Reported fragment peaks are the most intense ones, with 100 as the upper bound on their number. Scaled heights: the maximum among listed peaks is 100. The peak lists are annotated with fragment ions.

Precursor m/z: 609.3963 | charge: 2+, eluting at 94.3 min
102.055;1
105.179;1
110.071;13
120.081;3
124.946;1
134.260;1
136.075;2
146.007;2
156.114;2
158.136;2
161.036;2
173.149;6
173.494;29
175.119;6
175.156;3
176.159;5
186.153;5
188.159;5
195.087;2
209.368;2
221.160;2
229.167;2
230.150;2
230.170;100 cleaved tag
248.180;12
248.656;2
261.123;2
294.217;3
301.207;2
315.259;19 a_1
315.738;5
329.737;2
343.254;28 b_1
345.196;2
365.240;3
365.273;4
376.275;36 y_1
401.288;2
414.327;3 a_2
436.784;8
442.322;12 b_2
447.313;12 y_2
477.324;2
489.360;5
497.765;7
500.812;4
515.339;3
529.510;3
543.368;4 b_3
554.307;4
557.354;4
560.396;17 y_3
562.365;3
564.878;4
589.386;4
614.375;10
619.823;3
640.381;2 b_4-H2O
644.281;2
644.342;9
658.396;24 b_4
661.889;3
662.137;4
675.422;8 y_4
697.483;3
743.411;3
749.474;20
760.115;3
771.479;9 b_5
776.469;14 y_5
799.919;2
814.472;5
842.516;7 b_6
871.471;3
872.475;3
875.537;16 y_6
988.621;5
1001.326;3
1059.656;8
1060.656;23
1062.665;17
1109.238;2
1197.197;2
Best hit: [TMT6plex]-IVTDLAK[TMT6plex] 99%
Theoretical neutral mass: 1216.7797 Da | Precursor mass error: -1.3 ppm | Matched intensity: 49% | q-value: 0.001 | Stretches of unproven order: none
Looks chimeric with: [TMT6plex]-VEADVAGHGQEVLIR/3 at m/z 608.00, with y_1 175.119, y_3 401.288, b_4 644.342, b_5 743.411, y_7 814.472, b_7 871.471

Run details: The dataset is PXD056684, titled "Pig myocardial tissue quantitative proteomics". This sample is of Sus scrofa domesticus origin. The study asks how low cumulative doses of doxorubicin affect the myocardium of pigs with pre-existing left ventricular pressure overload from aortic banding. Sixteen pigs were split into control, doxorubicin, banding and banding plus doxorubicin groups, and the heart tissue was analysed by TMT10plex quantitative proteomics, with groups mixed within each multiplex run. The sample: strain: Large White; material: myocardial tissue. Proteolysis was carried out with trypsin. Acquired on Orbitrap Fusion with HCD.